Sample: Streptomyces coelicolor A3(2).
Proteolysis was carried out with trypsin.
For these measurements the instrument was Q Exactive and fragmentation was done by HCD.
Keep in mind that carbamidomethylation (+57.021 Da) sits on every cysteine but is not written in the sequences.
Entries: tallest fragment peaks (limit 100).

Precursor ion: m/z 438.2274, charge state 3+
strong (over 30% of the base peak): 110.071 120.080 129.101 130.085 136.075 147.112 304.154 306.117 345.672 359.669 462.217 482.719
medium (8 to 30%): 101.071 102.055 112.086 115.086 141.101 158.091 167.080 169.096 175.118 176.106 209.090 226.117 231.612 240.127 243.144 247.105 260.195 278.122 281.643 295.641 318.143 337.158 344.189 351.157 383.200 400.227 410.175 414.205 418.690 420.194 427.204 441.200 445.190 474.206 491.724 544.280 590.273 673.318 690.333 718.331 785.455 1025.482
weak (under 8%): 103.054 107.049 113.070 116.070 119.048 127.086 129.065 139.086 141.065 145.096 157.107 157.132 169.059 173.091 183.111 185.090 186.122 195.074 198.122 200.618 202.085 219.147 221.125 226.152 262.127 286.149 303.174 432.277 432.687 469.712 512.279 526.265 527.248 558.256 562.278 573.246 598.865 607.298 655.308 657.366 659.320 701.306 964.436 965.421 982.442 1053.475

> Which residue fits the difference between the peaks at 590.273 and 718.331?
The spacing comes out at 128.058. That corresponds to glutamine (Q), residue mass 128.059.

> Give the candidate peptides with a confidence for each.
[-17.0265]-QGHRQQYTAIK - secure, 99%

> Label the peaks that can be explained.
101.071 is immonium Q, 110.071 is immonium H, 112.086 is immonium R-NH3, 129.101 is y1-H2O, 130.085 is y1-NH3, 136.075 is immonium Y, 141.065 is a2, 145.096 is int TA-CO, 147.112 is y1, 169.059 is b2, 173.091 is int TA, 231.612 is b4^2+, 260.195 is y2, 278.122 is a3, 295.641 is b5^2+, 306.117 is b3, 351.157 is b6-NH3^2+, 359.669 is b6^2+, 432.277 is y4, 432.687 is b7-NH3^2+, 441.200 is b7^2+, 445.190 is b4-NH3, 462.217 is b4, 482.719 is b8-H2O^2+, 491.724 is b8^2+, 527.248 is b9^2+, 562.278 is a5, 573.246 is b5-NH3, 590.273 is b5, 690.333 is a6, 701.306 is b6-NH3, 718.331 is b6, 964.436 is b8-H2O, 965.421 is b8-NH3, 982.442 is b8, 1025.482 is a9, 1053.475 is b9

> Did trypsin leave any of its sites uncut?
The missed-cleavage count is 1, with no cut after R4.

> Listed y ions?
y1, y2 and y4.

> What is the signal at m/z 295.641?
The ion b5^2+ accounts for m/z 295.641: the first 5 residues (QGHRQ), charge 2+.

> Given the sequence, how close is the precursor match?
Using the theoretical m/z of 438.2301, one obtains an error of -6.1 ppm.